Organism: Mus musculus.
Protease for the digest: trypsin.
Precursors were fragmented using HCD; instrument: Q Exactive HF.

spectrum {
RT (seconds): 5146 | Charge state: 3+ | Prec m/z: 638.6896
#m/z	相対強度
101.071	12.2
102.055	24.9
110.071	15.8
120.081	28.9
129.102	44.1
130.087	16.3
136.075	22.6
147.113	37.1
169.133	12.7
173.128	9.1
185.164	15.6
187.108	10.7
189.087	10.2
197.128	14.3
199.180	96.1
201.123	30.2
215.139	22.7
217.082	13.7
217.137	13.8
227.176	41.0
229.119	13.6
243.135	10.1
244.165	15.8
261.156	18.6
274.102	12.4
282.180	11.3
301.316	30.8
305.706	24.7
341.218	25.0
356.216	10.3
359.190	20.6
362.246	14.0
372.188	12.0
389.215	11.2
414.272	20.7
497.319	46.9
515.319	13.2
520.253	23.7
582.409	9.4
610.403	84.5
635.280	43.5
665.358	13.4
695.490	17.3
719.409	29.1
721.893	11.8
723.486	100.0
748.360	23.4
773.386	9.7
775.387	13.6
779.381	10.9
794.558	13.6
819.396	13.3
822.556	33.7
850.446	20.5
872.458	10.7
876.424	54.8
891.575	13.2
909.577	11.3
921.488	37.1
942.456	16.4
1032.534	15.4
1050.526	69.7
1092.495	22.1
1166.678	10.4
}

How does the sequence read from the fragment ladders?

The uncharged mass of the precursor at m/z 638.6896 (3+) is 1913.047 Da.

y ladder (C-terminus first), start = water + proton (19.018):
y1 147.113: +128.095 = K
y2 261.156: +114.043 = N
y3 389.215: +128.059 = Q
y4 520.253: +131.038 = M
y5 635.280: +115.027 = D
y6 748.360: +113.080 = L/I
y7 819.396: +71.036 = A
y8 876.424: +57.028 = G
y10 1092.495: +216.071 = a gap (could be D + T, or E + S, in either order)
Beyond the last y ion, up to the whole peptide (MH+): 821.56 = an unassigned stretch

b ladder, starting at 1.007 for a proton, read from the N-terminus:
b? 497.319: +496.312 = an unassigned stretch
b? 610.403: +113.084 = L/I
b? 723.486: +113.083 = L/I
b? 822.556: +99.070 = V
b? 909.577: +87.021 = S
b? 1166.678: +257.101 = a gap (could be A + W, or E + Q, in either order)

Given the precursor mass, the b ion at 909.577 and the y ion at 876.424 break bonds that are 129.06 apart: E

That gives (496.312 Da)LLVSEGALDMQNK; these steps do not settle the rest. Any L could be I.

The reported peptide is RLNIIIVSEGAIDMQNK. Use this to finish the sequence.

Gap 496.312 -> RLNI (496.312)
Calculated mass 1913.040 Da; observed 1913.047 Da.

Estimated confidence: 0.99
Fragment assignments: 147.11 -> y1 | 261.16 -> y2 | 389.22 -> y3 | 520.25 -> y4 | 635.28 -> y5 | 748.36 -> y6 | 819.40 -> y7 | 876.42 -> y8 | 1092.50 -> y10 | 497.32 -> b4 | 610.40 -> b5 | 305.71 -> b5 2+ | 723.49 -> b6 | 362.25 -> b6 2+ | 822.56 -> b7 | 909.58 -> b8 | 1166.68 -> b11 | 129.10 -> y1-H2O | 130.09 -> y1-NH3 | 372.19 -> y3-NH3 | 891.58 -> b8-H2O | 582.41 -> a5 | 695.49 -> a6 | 794.56 -> a7 | 187.11 -> VS internal | 189.09 -> SE-CO internal | 199.18 -> II-CO internal | 201.12 -> ID-CO internal | 217.08 -> SE internal | 227.18 -> II internal | 229.12 -> ID internal | 274.10 -> SEG internal | 341.22 -> LNI internal | 101.07 -> Q immonium | 102.06 -> E immonium